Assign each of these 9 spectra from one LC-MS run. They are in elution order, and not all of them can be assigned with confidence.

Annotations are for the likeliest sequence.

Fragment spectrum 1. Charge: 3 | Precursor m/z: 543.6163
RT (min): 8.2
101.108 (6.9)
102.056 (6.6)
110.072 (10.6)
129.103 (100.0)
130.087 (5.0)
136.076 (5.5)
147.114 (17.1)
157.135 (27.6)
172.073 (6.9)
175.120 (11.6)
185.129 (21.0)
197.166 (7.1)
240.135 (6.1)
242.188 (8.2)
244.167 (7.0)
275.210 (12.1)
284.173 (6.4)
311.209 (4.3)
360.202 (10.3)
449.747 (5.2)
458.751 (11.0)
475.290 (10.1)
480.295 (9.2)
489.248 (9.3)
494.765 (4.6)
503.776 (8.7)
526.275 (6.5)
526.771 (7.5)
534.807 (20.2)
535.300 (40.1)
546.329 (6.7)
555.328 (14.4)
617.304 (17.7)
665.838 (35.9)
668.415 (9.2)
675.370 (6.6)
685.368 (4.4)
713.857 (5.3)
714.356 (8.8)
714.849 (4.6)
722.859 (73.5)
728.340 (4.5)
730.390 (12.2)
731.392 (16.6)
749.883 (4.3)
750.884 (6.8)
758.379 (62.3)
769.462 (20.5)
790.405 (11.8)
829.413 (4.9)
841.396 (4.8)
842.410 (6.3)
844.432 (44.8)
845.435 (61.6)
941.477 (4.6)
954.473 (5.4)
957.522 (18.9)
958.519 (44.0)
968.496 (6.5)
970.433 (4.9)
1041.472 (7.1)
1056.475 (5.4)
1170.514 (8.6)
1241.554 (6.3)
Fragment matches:
y1 +K	147.114
y2 +K	275.210
y4 +AE	475.290
y5 +A	546.329
y6 +E	675.370
y7 +D	790.405
y11^2	617.304
y12^2 +P	665.838
y13^2 +N	722.859
y14^2 +A	758.379
b2 +LA	185.129
b9	954.473
y1-H2O	129.103
y1-NH3	130.087
y13-H2O^2	713.857
b5-NH3	535.300
a2	157.135
imm K	101.108
imm E	102.056
y13-H2O^2 M+1	714.356
Peptide matches:
- LANPRSEADEAAEKK - 99%
Formula: C67H113N21O26; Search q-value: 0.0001; Organism: Acididesulfobacillus acetoxydans; Neutral mass: 1627.827 Da
Looks chimeric with: KLNLQEGQR, charge 2, m/z 543.31; its peaks: y1 175.120, b2 242.188, y3 360.202, y4 489.248, y6 730.390, y7 844.432, y8 957.522

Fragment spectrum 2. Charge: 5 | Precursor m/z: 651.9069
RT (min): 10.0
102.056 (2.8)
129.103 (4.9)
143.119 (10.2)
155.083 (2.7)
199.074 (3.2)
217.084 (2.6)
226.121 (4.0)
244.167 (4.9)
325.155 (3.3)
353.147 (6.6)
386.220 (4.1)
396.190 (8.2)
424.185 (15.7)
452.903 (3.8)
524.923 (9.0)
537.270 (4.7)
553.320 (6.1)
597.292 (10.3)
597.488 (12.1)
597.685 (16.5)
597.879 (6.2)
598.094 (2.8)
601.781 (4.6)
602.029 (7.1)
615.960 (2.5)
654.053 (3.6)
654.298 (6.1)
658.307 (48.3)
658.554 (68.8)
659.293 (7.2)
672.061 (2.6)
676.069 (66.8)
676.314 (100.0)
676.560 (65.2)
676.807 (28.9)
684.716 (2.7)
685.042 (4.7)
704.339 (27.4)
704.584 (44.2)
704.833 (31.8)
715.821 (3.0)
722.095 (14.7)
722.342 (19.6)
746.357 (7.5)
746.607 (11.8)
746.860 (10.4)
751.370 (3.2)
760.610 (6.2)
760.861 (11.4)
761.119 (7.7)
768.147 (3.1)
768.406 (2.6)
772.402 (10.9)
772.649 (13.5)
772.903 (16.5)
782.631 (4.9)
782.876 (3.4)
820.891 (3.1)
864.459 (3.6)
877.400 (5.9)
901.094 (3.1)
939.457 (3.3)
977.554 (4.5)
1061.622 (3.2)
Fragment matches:
y7^2	386.220
y12^3	452.903
y14^3 +SE	524.923
y17^3 +ASD	615.960
y24^3	877.400
y25^3 +A	901.094
y28^5 +PAL	597.292
b2 +ES	217.084
b2-H2O	199.074
b4-H2O	353.147
b5-H2O	424.185
b6-H2O	537.270
a1	102.056
y28^5 M+1	597.488
y28^5 M+2	597.685
Peptide matches:
- ESGPALAPEERSGEASDSEGRNEEASNPARR - 60%
- something else - 40%
Neutral mass: 3254.498 Da

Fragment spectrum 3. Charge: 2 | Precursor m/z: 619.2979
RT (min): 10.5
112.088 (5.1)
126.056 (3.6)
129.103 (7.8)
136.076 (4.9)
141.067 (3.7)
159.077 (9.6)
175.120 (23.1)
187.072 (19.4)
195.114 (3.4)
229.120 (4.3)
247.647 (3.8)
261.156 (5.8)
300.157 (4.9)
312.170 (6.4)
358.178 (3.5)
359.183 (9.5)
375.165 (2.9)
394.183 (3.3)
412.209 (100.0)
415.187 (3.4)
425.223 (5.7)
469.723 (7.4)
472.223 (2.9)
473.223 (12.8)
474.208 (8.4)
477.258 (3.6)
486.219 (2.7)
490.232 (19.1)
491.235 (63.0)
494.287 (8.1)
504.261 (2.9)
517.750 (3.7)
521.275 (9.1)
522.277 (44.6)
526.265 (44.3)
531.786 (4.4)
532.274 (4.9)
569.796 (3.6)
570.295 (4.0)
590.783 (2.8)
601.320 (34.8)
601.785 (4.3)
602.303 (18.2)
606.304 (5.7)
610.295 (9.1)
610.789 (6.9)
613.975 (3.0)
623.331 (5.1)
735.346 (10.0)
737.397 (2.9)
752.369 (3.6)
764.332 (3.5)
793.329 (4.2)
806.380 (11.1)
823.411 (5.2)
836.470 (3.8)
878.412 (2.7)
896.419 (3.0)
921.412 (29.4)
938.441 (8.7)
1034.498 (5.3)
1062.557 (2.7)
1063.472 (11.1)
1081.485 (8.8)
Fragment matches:
y1 +R	175.120
y3 +YR	494.287
y4 +E	623.331
y5 +E	752.369
y6 +A	823.411
y6^2	412.209
y7 +D	938.441
y7^2	469.723
y8^2 +I	526.265
y9^2 +E	590.783
b2 +GE	187.072
b3 +I	300.157
b4 +D	415.187
b5 +A	486.219
b9	1063.472
y3-NH3	477.258
y4-NH3	606.304
y5-NH3	735.346
y6-NH3	806.380
y7-NH3	921.412
y8-NH3	1034.498
y8-NH3^2	517.750
a2	159.077
prec-H2O^2	610.295
prec-NH3^2	610.789
int ID	229.120
imm R-NH3	112.088
imm Y	136.076
Peptide matches:
- GEIDAEEYRR - 99%
Formula: C51H80N16O20; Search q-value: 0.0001; Organism: Acididesulfobacillus acetoxydans; Neutral mass: 1236.581 Da

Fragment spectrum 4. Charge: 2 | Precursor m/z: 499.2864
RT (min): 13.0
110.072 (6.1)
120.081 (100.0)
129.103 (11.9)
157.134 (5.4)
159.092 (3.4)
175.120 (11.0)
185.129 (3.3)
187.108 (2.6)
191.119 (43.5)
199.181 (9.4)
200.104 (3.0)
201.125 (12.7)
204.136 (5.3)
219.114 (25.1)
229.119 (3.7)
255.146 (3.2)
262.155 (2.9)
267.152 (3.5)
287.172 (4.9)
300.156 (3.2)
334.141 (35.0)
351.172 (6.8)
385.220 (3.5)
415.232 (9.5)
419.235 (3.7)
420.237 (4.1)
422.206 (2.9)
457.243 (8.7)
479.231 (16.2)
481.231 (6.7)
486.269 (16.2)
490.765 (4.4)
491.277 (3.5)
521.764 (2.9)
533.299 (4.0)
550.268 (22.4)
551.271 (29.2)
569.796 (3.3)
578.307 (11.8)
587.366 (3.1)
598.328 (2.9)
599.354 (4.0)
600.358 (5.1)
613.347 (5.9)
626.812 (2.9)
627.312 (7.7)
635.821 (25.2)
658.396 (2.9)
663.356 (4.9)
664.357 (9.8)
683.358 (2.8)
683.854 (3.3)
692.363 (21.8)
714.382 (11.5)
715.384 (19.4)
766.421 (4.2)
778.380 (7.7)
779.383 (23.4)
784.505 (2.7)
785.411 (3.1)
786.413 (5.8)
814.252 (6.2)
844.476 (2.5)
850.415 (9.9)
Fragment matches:
y1 +R	175.120
y3 +FP	419.235
y5 +PP	613.347
b3 +RVE	385.220
y2-NH3	255.146
prec-NH3^2	490.765
imm F	120.081
Peptide matches:
- RVEPPFPR - 80%
- something else - 20%
Neutral mass: 996.558 Da
Looks chimeric with: FADIAGAM[+15.9949]GK, charge 2, m/z 498.74; its peaks: y2 204.136, b2 219.114, b3 334.141, y3 351.172, y4 422.206, y5 479.231, y6 550.268, y8 778.380

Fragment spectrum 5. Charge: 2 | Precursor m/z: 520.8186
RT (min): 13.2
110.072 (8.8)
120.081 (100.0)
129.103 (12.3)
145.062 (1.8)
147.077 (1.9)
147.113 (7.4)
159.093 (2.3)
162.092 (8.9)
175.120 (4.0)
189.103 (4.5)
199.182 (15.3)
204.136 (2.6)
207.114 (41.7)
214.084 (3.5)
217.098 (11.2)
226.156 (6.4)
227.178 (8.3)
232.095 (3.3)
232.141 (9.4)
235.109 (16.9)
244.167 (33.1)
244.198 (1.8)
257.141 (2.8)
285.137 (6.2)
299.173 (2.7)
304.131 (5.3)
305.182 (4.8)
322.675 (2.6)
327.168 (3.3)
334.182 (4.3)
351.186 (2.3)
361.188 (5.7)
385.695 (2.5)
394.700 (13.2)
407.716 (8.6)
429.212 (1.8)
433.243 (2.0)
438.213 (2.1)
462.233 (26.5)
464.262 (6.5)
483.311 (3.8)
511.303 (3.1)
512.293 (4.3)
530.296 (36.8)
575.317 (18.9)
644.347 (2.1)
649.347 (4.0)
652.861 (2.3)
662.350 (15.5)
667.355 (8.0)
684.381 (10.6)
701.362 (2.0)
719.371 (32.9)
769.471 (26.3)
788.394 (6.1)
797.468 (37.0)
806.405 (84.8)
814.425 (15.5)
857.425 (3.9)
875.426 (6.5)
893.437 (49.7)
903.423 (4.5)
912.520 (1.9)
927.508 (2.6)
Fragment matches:
y1 +K	147.113
y2 +P	244.167
b7	684.381
b8 +L	797.468
y1-H2O	129.103
y2-H2O	226.156
b6-H2O^2	305.182
b7-NH3	667.355
b7-NH3^2	334.182
a8	769.471
prec-NH3^2	512.293
Peptide matches:
- GRNLVSGLPK - 90%
Formula: C45H81N15O13; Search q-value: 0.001; Organism: Acididesulfobacillus acetoxydans; Neutral mass: 1039.623 Da
Looks chimeric with: FSSGSLTEGR, charge 2, m/z 520.76; its peaks: y1 175.120, y2 232.141, b2 235.109, y4 462.233, y5 575.317, y6 662.350, y7 719.371, y8 806.405, y9 893.437

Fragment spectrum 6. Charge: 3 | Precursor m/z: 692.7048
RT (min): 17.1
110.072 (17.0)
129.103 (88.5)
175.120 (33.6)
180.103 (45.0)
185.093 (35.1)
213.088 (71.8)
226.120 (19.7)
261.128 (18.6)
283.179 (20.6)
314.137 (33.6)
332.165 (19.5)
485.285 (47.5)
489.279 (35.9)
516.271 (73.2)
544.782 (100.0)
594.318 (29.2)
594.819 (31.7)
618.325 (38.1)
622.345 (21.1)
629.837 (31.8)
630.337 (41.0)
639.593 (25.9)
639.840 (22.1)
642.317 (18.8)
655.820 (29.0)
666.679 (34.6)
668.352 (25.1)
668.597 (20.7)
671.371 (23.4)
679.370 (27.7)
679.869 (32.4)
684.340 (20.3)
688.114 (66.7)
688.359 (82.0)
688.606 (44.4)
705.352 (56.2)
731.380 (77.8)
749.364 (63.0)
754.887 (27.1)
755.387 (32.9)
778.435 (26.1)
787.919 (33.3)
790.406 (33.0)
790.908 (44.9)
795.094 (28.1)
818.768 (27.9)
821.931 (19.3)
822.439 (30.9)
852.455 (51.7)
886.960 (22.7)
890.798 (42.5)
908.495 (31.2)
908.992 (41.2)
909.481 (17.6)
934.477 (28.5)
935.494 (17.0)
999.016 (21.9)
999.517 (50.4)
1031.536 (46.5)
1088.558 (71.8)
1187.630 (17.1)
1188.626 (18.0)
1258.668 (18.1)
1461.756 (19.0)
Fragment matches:
y1 +R	175.120
y4 +PVN	485.285
y5 +H	622.345
y7 +GV	778.435
y11^2	618.325
y13 +PE	1461.756
y13^2	731.380
y14^2 +L	787.919
y17^2 +AAV	908.495
b2 +IM[+15.9949]	261.128
b3 +A	332.165
prec-CH4SO^3	671.371
imm H	110.072
y17^2 M+1	908.992
Peptide matches:
- IM[+15.9949]AAVLPEKDVDGVHPVNR - 99%
Formula: C90H150N26O28S; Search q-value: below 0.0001; Organism: Acididesulfobacillus acetoxydans; Neutral mass: 2075.093 Da

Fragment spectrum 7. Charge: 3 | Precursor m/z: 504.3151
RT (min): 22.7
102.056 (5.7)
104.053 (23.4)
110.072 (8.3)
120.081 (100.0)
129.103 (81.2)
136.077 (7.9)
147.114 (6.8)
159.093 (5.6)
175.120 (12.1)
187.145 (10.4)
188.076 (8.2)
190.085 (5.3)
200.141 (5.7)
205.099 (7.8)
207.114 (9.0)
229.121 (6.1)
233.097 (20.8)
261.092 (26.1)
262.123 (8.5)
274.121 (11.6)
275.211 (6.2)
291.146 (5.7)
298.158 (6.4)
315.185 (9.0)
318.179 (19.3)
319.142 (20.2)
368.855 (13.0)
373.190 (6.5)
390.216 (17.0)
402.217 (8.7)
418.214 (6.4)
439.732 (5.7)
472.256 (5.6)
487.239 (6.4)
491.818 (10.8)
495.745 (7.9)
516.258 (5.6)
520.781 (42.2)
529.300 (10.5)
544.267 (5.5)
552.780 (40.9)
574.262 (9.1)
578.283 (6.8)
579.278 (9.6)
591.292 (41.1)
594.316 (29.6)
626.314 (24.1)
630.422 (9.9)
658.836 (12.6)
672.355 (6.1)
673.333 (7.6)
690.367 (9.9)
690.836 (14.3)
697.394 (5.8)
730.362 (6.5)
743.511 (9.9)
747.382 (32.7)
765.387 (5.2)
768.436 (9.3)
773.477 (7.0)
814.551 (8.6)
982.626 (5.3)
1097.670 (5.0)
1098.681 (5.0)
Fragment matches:
y1 +K	147.114
y2 +K	275.211
y5 +ELL	630.422
y6 +L	743.511
y7 +A	814.551
y9 +PA	982.626
y9^2	491.818
y10 +D	1097.670
b2 +AK	200.141
b5 +TID	529.300
b7 +PA	697.394
b8 +A	768.436
y1-H2O	129.103
imm E	102.056
y10 M+1	1098.681
Peptide matches:
- AKTIDPAALELLKK - 90%
Formula: C69H123N17O20; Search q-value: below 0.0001; Organism: Acididesulfobacillus acetoxydans; Neutral mass: 1509.923 Da
Looks chimeric with: GGFGVSWKNG, charge 2, m/z 504.75; its peaks: y2 190.085, b3 262.123, y3 318.179, b4 319.142, b5 418.214, y5 591.292, y6 690.367, y7 747.382

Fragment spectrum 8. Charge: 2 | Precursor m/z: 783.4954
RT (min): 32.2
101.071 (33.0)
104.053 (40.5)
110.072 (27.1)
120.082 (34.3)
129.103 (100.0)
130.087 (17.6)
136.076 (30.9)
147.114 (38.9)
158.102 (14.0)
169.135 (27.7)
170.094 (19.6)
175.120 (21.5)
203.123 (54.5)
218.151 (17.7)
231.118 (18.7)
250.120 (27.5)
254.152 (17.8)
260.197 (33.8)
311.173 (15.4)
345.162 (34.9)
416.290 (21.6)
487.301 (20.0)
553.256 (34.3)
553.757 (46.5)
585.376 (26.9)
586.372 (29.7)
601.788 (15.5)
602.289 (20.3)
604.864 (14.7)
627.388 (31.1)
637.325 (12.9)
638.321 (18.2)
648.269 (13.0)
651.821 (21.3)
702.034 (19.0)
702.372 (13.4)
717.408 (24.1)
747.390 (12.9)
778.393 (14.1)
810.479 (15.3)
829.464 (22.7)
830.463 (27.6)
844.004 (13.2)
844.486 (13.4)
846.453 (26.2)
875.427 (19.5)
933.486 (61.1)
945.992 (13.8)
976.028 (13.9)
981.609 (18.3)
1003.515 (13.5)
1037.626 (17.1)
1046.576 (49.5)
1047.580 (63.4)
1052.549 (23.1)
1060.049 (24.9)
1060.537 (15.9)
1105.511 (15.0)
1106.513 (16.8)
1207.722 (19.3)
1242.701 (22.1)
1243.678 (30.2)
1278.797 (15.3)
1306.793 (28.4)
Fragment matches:
y1 +K	147.114
y2 +L	260.197
y4 +GV	416.290
y9	981.609
b5	585.376
b9	1037.626
b11 +IG	1207.722
b12 +V	1306.793
y1-H2O	129.103
y1-NH3	130.087
a12	1278.797
imm Q	101.071
Peptide matches:
- TRLTLPQLNIGVLK - 90%
Formula: C71H128N20O19; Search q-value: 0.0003; Organism: Acididesulfobacillus acetoxydans; Neutral mass: 1564.976 Da
Looks chimeric with: MVNIAMHGHNPVLSEMVVAAAR, charge 3, m/z 783.07; its peaks: y1 175.120, b2 231.118, b3 345.162, y5 487.301, y6 586.372, y7 717.408, y8 846.453, y9 933.486, y10 1046.576, b10 1105.511, y12 1242.701

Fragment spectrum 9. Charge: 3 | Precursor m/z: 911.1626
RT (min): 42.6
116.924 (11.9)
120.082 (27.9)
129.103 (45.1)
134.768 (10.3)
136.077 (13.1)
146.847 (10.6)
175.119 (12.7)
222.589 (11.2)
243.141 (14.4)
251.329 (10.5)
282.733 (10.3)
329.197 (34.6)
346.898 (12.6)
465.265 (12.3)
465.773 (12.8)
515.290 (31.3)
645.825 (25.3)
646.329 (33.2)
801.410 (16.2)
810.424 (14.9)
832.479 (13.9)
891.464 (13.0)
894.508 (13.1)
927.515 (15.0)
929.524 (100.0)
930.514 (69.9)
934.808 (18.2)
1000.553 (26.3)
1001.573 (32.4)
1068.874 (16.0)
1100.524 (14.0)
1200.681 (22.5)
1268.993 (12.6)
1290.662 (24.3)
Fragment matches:
y1 +R	175.119
y3 +PG	329.197
y5 +SV	515.290
y8 +FAV	832.479
y9 +P	929.524
y9^2	465.265
y10 +A	1000.553
y12 +SL	1200.681
b8	927.515
b11 +TFD	1290.662
b11^2	645.825
b14-NH3^2	801.410
imm F	120.082
b11^2 M+1	646.329
Peptide matches:
- TM[+15.9949]LRPQAITFDIQSLAPFAVSVPGR - 90%
Formula: C123H199N33O35S; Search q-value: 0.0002; Organism: Acididesulfobacillus acetoxydans; Neutral mass: 2730.466 Da

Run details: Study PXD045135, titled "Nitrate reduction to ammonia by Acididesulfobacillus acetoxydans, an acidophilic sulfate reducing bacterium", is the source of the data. Sample source (organism): Acididesulfobacillus acetoxydans. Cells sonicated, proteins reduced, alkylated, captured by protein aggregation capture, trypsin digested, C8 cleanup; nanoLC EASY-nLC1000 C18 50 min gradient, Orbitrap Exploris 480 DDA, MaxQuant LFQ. Digested with trypsin. The spectra come from Orbitrap Exploris 480, and fragmentation was by HCD.